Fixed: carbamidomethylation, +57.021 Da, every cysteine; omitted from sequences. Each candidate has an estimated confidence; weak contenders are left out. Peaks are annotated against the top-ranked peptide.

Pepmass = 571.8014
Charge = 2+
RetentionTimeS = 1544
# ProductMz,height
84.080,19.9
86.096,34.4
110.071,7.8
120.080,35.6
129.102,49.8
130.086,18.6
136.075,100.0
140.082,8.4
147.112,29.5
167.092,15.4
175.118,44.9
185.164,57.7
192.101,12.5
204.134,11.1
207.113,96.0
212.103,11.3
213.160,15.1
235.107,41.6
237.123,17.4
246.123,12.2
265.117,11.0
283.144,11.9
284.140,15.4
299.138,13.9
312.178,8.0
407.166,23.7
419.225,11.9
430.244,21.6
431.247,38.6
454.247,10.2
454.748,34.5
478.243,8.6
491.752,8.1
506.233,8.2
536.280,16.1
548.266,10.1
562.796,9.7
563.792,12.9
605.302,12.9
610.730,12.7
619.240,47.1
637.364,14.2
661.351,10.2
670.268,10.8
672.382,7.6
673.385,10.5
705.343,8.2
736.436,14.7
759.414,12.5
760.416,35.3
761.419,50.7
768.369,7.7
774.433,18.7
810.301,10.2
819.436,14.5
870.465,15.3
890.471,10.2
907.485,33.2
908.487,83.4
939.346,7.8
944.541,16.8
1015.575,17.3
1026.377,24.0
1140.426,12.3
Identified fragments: nothing assigned
First choice: not identified
Neutral mass: 1141.588 Da

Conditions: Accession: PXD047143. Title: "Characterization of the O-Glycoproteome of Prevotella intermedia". In terms of species, the sample is from Prevotella intermedia ATCC 25611 = DSM 20706. Cleavage enzyme: trypsin. These spectra were measured on Orbitrap Fusion Lumos.